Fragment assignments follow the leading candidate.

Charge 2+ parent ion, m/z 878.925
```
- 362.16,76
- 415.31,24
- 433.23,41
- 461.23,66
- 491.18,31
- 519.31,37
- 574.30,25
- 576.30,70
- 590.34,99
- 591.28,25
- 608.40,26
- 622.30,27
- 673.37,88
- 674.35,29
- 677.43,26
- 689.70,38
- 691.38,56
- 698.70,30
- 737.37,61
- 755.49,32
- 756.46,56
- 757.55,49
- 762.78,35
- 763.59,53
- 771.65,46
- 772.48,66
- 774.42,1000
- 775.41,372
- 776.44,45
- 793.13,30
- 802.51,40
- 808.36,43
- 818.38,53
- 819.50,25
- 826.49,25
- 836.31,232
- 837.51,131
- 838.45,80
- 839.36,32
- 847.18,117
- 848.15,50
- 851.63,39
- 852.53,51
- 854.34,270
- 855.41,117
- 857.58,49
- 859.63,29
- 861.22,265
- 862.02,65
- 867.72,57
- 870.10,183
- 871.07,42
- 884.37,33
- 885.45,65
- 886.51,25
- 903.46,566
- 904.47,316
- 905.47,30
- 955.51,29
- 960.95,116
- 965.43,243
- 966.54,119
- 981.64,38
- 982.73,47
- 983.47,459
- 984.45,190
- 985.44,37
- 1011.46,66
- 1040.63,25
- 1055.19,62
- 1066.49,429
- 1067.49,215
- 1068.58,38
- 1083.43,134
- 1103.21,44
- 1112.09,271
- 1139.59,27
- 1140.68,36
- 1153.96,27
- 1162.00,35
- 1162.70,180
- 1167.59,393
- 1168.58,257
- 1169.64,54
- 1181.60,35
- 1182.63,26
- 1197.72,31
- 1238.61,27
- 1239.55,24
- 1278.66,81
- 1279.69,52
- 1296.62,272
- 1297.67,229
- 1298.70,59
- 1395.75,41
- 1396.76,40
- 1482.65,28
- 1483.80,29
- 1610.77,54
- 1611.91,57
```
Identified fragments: [(519.31, "y5"), (576.30, "y6 +G"), (677.43, "y7 +T"), (774.42, "y8 +P"), (903.46, "y9 +E"), (1066.49, "y10 +Y"), (1167.59, "y11 +T"), (1296.62, "y12 +E"), (1395.75, "y13 +V"), (362.16, "b3 +VDF"), (461.23, "b4 +V"), (590.34, "b5 +E"), (691.38, "b6 +T"), (854.34, "b7 +Y"), (983.47, "b8 +E"), (1181.60, "b10 +PT"), (1238.61, "b11 +G"), (1482.65, "b13 +PF"), (1610.77, "b15 +GA"), (756.46, "y8-H2O"), (885.45, "y9-H2O"), (1278.66, "y12-H2O"), (673.37, "b6-H2O"), (836.31, "b7-H2O"), (965.43, "b8-H2O"), (433.23, "a4"), (826.49, "a7"), (870.10, "precursor-H2O²⁺"), (591.28, "b5 iso1"), (775.41, "y8 iso1"), (837.51, "b7-H2O iso1"), (855.41, "b7 iso1"), (904.47, "y9 iso1"), (966.54, "b8-H2O iso1"), (984.45, "b8 iso1"), (1067.49, "y10 iso1"), (1168.58, "y11 iso1"), (1182.63, "b10 iso1"), (1239.55, "b11 iso1"), (1297.67, "y12 iso1"), (1396.76, "y13 iso1"), (1483.80, "b13 iso1"), (1611.91, "b15 iso1")]
Possible sequences:
* VDFVETYEPTGPFGAK (prob. 0.99)
Mods: none
Molecular formula: C82H117N17O26
Explained intensity: 69%
Backbone bonds with an ion: 11 of 15
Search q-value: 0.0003
Protein match: Xanthine dehydrogenase subunit XdhD,molybdopterin-binding (XdhD, Q188G6)
Taxon: Clostridioides difficile
Residues whose order the peaks leave open: V1-F3, P12-F13, G14-A15

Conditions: Sample organism: Clostridioides difficile 630. Conditions of this sample: strain: 630Δerm; material: cells; extract: cytosolic protein fraction; medium: brain heart infusion (BHI) complex medium; time: late exponential phase; internal standard: 15N-labelled cells grown on 15N-CDCM. Cleaved with trypsin. The spectra come from LTQ Orbitrap Velos, and fragmentation was by CID. MS2 resolution: low (0.5 m/z tolerance).